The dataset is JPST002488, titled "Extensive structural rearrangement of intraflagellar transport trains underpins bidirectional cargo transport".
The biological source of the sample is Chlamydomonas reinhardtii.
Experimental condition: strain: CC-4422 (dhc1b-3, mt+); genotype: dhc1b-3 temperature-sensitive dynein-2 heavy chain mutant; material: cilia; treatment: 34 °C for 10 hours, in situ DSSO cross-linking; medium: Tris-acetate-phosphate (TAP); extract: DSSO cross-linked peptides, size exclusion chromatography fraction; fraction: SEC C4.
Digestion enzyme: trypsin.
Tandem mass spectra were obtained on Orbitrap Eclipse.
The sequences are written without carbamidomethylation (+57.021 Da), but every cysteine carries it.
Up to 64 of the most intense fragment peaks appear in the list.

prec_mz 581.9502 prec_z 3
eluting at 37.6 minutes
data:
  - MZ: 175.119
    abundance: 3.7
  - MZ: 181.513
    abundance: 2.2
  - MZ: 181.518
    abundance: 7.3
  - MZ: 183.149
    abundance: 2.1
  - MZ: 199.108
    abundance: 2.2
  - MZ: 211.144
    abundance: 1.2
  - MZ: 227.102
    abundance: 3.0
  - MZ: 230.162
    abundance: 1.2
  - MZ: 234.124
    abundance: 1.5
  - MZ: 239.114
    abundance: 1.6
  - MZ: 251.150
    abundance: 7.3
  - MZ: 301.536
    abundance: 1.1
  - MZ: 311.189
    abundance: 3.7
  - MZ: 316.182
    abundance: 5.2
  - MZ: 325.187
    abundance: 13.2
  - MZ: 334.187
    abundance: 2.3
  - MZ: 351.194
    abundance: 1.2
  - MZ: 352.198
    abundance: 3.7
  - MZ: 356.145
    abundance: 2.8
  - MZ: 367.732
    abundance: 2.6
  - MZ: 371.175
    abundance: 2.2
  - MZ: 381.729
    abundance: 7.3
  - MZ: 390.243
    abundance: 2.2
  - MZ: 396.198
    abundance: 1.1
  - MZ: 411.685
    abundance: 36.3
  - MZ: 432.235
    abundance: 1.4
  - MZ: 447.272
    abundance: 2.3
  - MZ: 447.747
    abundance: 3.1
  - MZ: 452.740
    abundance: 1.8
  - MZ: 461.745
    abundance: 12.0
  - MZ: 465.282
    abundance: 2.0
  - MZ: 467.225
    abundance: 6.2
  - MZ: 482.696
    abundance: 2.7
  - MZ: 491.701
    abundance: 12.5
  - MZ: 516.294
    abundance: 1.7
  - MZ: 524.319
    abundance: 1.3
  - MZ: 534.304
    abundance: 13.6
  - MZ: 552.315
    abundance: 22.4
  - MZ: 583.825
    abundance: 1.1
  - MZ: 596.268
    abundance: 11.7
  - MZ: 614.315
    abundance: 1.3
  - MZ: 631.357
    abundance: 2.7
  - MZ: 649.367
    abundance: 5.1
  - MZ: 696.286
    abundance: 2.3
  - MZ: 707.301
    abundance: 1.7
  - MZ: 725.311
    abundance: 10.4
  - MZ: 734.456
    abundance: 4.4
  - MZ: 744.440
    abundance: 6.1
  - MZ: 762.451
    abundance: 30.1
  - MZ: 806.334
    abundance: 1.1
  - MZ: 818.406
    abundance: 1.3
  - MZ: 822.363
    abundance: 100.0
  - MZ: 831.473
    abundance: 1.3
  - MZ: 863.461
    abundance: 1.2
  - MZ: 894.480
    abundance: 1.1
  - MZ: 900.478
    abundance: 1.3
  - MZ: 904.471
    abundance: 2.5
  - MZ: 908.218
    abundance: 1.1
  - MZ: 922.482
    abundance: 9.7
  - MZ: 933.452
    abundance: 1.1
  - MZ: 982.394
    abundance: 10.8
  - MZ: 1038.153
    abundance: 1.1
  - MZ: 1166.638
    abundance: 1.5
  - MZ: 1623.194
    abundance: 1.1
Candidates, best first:
- LHTLSPLCPEEYER (99%)
Modified residues: only the fixed ones
Elemental formula: C76H118N20O25S
Calculated mass: 1742.8298 Da
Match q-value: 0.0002
Source protein: Cilia- and flagella-associated protein 69 ARM repeats domain-containing protein (CHLRE_03g168200v5, A0A2K3DWV9)
Observed mass: 1742.829 Da
Ions assigned: y6 822.363, y6^2+ 411.685, b7 762.451, b5 552.315, b5-H2O 534.304, b6^2+ 325.187, y7^2+ 491.701, b8^2+ 461.745, y4 596.268, y7 982.394, y5 725.311, b8 922.482, b2 251.150, b7^2+ 381.729, y3 467.225, b7-H2O 744.440, b6-H2O^2+ 316.182, b6 649.367, a7 734.456, b3 352.198, y1 175.119, PE internal 227.102, PEE internal 356.145, y7-H2O^2+ 482.696, b6-H2O 631.357, b8-H2O 904.471, b4-H2O 447.272, b3-H2O 334.187, PLC internal 371.175, PE-CO internal 199.108, PL-CO internal 183.149, b4 465.282, b8-H2O^2+ 452.740, y5-H2O 707.301, HT internal 239.114, a5 524.319, PL internal 211.144